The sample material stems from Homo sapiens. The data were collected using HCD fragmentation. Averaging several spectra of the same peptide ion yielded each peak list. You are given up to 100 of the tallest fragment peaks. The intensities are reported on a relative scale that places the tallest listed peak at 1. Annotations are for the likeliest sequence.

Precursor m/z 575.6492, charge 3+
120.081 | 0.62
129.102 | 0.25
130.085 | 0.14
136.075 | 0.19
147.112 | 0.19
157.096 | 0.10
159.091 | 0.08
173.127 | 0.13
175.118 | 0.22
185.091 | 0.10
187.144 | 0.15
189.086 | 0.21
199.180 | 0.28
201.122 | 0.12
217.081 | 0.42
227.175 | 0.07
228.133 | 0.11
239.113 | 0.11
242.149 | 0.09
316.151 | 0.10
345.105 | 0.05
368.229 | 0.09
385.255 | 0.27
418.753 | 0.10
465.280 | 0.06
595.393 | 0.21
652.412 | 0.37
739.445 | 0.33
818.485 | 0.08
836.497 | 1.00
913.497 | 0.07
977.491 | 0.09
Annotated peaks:
120.081: imm(F)
157.096: internal PS-CO
175.118: y_1+
185.091: internal PS
189.086: a_2+
217.081: b_2+
228.133: internal VQ
242.149: internal LQ
316.151: b_3+
368.229: y_3-NH3+
385.255: y_3+
418.753: y_8++
595.393: y_5+
652.412: y_6+
739.445: y_7+
818.485: y_8-H2O+
836.497: y_8+
Potential peptides:
#1 SEVQFGLQPSGPLPLR (prob. 99%)
Elemental formula: C78H125N21O23
Theoretical neutral mass: 1723.9257 Da
Share of listed intensity explained: 69%
Cleavages seen: 8 of 15